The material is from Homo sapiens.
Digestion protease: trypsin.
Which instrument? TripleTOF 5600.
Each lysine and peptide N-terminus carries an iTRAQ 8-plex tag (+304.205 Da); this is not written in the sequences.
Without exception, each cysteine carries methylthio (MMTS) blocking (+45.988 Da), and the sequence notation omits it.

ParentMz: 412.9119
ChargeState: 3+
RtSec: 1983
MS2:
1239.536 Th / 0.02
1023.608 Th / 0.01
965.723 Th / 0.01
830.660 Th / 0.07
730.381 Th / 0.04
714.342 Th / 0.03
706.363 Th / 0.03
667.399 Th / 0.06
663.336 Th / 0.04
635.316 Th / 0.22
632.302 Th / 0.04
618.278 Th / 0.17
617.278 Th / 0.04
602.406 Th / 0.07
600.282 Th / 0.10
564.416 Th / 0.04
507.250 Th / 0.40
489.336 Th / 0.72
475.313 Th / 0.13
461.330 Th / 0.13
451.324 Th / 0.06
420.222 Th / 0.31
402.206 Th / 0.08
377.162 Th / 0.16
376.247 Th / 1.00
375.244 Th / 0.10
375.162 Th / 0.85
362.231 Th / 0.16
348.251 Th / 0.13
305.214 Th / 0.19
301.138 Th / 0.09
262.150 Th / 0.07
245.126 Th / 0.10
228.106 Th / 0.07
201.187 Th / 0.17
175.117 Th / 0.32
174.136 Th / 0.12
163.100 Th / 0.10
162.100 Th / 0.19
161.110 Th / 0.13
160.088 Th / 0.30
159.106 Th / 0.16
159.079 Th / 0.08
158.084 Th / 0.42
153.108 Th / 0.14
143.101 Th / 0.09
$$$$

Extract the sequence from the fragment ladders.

In neutral form, the 3+ precursor at m/z 412.9119 has a mass of 1235.714 Da.

y series, reading in from the C-terminus, initial value water plus a proton (19.018):
y1 175.117: +156.099 = R
y2 262.150: +87.033 = S
y4 420.222: +158.072 = a mass that would fit A + S, or G + T
y5 507.250: +87.028 = S
y6 635.316: +128.066 = Q
From the end of the y ladder to the whole peptide (MH+): 601.41 = a stretch of undetermined residues

b ions, from the N-terminus, starting at a proton (1.007):
b1 376.247: +375.240 = A with the terminal +304.21
b2 489.336: +113.089 = L/I
b3 602.406: +113.070 = L/I

These steps get as far as ALLQS(158.072 Da)SR, leaving the gaps open. L stands for leucine or isoleucine, which have the same mass.

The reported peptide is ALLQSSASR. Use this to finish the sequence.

SA weighs 158.069, for the gap of 158.072.
Its calculated mass is 1235.714 Da, and the precursor gives 1235.714.

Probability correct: 99%
Fragment ions:
- y1, 175.117
- y2, 262.150
- y4, 420.222
- y5, 507.250
- y6, 635.316
- b1, 376.247
- b2, 489.336
- b3, 602.406
- y2-NH3, 245.126
- y4-H2O, 402.206
- y6-NH3, 618.278
- y7-H2O, 730.381
- a1, 348.251
- a2, 461.330
- whole tag, 305.214